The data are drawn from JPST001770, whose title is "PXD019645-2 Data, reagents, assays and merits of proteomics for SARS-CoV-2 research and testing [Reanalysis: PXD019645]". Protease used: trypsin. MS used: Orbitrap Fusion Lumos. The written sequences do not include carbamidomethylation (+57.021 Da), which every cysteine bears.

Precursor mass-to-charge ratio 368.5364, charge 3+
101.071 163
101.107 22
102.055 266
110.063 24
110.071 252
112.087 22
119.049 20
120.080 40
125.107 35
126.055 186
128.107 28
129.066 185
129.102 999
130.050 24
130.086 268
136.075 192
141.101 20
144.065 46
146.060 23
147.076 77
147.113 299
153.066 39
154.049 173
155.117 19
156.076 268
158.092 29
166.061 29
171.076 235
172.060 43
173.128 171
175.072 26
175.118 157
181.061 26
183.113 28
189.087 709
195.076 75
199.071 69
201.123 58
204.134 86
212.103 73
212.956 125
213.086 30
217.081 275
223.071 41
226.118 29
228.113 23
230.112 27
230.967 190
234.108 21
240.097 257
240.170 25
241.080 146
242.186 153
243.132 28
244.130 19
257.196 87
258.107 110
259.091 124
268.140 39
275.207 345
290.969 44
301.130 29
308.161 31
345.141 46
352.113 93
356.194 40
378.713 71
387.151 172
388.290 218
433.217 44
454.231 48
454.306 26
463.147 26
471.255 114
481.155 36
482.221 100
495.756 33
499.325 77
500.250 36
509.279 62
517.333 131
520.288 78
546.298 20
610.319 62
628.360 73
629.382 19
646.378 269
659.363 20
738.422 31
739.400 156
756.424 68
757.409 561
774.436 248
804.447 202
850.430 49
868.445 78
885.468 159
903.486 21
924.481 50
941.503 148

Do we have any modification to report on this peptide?
No, none.

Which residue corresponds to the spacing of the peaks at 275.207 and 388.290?
The observed gap, 113.083, agrees with the residue mass of leucine or isoleucine (L/I), 113.084.

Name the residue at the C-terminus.
K (lysine).

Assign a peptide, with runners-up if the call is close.
LSEQEELKK
ID confidence: very high

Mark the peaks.
imm Q 101.071; imm K 101.107; imm E 102.055; y1-H2O 129.102; y1-NH3 130.086; y1 147.113; a2 173.128; b2-H2O 183.113; b2 201.123; y2-H2O 257.196; y2 275.207; int SEQ 345.141; y6-H2O++ 378.713; int EQE 387.151; y3 388.290; y8++ 495.756; y4-H2O 499.325; y4 517.333; y5-H2O 628.360; y5 646.378; y6-H2O 756.424; y6-NH3 757.409; y6 774.436; y7-H2O 885.468; y7 903.486

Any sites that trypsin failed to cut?
n = 1; after K8.

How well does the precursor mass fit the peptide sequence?
The theoretical m/z is 368.5363, which gives an error of +0.3 ppm.

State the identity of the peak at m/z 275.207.
The peak at m/z 275.207 is y2: the last 2 residues (KK), charge 1+.

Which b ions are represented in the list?
b2.